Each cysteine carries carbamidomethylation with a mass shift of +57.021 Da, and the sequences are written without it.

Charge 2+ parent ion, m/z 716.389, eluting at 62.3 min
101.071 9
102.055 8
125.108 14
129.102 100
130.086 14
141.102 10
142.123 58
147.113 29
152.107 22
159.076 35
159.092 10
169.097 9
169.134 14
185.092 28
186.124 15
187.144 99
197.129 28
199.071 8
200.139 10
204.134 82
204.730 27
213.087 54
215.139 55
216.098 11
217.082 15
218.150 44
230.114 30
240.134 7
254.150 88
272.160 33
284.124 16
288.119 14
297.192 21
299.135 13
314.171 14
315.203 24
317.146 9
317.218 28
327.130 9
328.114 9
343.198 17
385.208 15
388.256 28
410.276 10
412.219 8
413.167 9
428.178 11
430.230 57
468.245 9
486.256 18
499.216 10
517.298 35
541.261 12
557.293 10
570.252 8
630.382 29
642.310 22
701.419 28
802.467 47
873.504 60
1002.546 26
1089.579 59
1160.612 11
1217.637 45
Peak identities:
mz,ion
147.113,y1 +K
204.134,y2 +G
317.218,y3 +I
388.256,y4 +A
517.298,y5 +E
630.382,y6 +I
701.419,y7 +A
802.467,y8 +T
873.504,y9 +A
1002.546,y10 +E
1089.579,y11 +S
1160.612,y12 +A
1217.637,y13 +G
215.139,b2 +LT
272.160,b3 +G
343.198,b4 +A
430.230,b5 +S
129.102,y1-H2O
130.086,y1-NH3
186.124,y2-H2O
197.129,b2-H2O
254.150,b3-H2O
412.219,b5-H2O
541.261,b6-H2O
187.144,a2
315.203,a4
159.076,internal TG
199.071,internal SE-H2O
216.098,internal GAS
217.082,internal SE
230.114,internal TGA
288.119,internal ASE
314.171,internal AIE
317.146,internal TGAS
385.208,internal AIEA
102.055,E immonium
Top hit: LTGASEATAIEAIGK
Estimated confidence: 0.99
Modified residues: none | Explained intensity: 71% | Order taken from the database: L1-T2

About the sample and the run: Protease for the digest: trypsin. Note that the instrument was Q Exactive.